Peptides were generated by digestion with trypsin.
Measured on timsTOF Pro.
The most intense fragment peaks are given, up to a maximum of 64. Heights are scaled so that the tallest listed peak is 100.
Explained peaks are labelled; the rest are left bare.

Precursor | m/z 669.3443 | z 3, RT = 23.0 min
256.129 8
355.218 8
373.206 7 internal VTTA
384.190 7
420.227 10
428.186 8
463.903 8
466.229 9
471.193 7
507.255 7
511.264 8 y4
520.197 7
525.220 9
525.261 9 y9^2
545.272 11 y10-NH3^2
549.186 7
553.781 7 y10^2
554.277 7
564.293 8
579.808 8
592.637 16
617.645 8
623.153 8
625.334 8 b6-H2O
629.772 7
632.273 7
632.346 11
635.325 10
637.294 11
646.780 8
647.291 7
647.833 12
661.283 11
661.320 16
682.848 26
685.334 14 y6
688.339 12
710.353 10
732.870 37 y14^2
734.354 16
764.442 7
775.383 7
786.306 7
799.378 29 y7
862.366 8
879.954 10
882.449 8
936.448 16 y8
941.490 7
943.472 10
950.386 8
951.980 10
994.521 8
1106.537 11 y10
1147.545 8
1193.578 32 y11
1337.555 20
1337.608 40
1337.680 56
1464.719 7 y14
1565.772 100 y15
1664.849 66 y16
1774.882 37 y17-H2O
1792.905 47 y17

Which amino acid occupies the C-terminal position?
R = arginine.

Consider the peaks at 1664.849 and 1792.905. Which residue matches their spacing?
The residue matching the gap of 128.056 is glutamine (Q), residue mass 128.059.

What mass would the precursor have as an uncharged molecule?
It comes to 2005.011 Da, via (m/z − 1.00728) × 3.

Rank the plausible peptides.
NVQVTTAVSGLHNSSHQAR [near certain, 99%]

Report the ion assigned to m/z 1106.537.
That peak, m/z 1106.537, is y10: the last 10 residues (GLHNSSHQAR), charge 1+.